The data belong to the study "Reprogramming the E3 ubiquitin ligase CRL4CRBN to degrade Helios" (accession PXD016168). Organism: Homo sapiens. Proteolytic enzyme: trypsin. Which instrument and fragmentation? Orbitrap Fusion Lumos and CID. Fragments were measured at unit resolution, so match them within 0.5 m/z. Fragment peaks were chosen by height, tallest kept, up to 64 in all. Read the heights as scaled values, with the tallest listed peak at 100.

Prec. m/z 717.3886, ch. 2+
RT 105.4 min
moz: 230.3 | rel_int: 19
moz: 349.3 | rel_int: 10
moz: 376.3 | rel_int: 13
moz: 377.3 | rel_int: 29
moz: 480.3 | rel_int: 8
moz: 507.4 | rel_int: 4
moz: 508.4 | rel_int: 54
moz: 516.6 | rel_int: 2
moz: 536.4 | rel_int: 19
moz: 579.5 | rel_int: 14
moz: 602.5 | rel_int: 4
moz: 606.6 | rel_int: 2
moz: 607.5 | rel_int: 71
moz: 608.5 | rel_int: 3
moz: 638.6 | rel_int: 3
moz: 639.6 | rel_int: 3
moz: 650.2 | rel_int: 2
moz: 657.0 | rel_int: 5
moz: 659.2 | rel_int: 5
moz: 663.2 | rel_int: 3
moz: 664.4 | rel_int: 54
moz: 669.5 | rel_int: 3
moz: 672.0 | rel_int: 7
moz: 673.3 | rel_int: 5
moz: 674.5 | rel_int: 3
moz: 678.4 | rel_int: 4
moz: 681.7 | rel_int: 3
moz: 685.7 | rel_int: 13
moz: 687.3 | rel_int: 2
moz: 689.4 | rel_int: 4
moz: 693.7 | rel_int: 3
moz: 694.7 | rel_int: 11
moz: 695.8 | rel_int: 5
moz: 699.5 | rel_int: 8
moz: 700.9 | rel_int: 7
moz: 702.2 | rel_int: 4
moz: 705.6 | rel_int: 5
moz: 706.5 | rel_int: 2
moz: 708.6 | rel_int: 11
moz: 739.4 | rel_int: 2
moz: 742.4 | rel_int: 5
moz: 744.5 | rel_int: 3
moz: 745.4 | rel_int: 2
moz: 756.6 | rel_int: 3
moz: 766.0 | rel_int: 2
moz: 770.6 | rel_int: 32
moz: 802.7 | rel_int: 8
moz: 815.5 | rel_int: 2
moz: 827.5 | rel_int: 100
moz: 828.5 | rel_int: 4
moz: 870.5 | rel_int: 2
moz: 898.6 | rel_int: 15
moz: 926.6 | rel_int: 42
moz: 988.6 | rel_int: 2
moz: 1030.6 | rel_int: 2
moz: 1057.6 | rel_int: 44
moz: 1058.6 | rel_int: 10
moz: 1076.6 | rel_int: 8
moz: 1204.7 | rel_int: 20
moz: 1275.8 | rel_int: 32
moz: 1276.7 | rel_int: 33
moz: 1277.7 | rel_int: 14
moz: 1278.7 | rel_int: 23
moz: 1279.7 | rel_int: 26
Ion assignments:
a1 349.3
y1 376.3
b1 377.3
a2 480.3
b2 508.4
y2 536.4
a3 579.5
y3 or b3 607.5
y4 664.4
parent-H2O++ 708.6
b4 770.6
y5 827.5
y5 isotope 828.5
b6 898.6
y6 926.6
a7 1030.6
y7 1057.6
Possible identities:
* [TMT6plex]-FMVYGAC[Carbamidomethyl]K[TMT6plex] | 0.99
Modifications: a TMT 6/10/11-plex tag on the N-terminus, carbamidomethylation on C7 and a TMT 6/10/11-plex tag on K8 | Molecular formula: C60[13C]8H106N12[15N]2O15S2 | Precursor mass error: +1.0 ppm | Matched intensity: 61% | Source protein: Protein mono-ADP-ribosyltransferase PARP12 (PARP12, Q9H0J9) | Organism: Homo sapiens | Order taken from the database: G5-A6